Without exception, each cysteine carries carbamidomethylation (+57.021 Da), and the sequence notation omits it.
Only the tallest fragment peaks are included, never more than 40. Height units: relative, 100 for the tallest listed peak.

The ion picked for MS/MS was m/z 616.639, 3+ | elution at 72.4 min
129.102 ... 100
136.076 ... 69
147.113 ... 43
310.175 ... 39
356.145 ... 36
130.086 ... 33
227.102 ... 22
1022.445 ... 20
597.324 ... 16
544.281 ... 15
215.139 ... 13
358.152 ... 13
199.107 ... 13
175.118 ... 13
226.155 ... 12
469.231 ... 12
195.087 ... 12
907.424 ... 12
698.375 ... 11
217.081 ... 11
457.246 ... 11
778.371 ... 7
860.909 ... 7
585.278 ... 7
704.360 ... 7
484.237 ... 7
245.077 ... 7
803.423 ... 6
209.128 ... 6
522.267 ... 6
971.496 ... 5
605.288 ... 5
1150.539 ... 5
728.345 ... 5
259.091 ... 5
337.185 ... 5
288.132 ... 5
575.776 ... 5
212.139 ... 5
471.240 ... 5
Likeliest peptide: KPEEITKDEYASFYK (0.99)
Chemical formula: C85H126N18O28; Share of listed intensity explained: 84%; Bonds covered: 11 of 14; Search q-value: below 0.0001; Observed mass: 1846.895 Da
Marked peaks:
129.102 ... 100 y1-H2O
136.076 ... 69 immonium Y
147.113 ... 43 y1
310.175 ... 39 y2
356.145 ... 36 internal PEE
130.086 ... 33 y1-NH3
227.102 ... 22 internal PE
1022.445 ... 20 y8
597.324 ... 16 b5
544.281 ... 15 y4
215.139 ... 13 internal IT
358.152 ... 13 ?
199.107 ... 13 internal PE-CO
175.118 ... 13 ?
226.155 ... 12 b2
469.231 ... 12 internal PEEI
195.087 ... 12 ?
907.424 ... 12 y7
698.375 ... 11 b6
217.081 ... 11 internal DE-CO
457.246 ... 11 y3
778.371 ... 7 y6
860.909 ... 7 ?
585.278 ... 7 ?
704.360 ... 7 ?
484.237 ... 7 b4
245.077 ... 7 internal DE
803.423 ... 6 ?
209.128 ... 6 b2-NH3
522.267 ... 6 ?
971.496 ... 5 ?
605.288 ... 5 ?
1150.539 ... 5 y9
728.345 ... 5 ?
259.091 ... 5 internal EE
337.185 ... 5 b3-H2O
288.132 ... 5 ?
575.776 ... 5 y9++
212.139 ... 5 ?
471.240 ... 5 ?

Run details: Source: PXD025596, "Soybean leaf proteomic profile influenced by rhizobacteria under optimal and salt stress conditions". The sample is from Glycine max. Conditions of this sample: material: leaf; setting: growth chamber, vermiculite; time: 28 days after planting. Proteins were subjected to digestion with trypsin. Measurements were performed with Q Exactive HF as the instrument.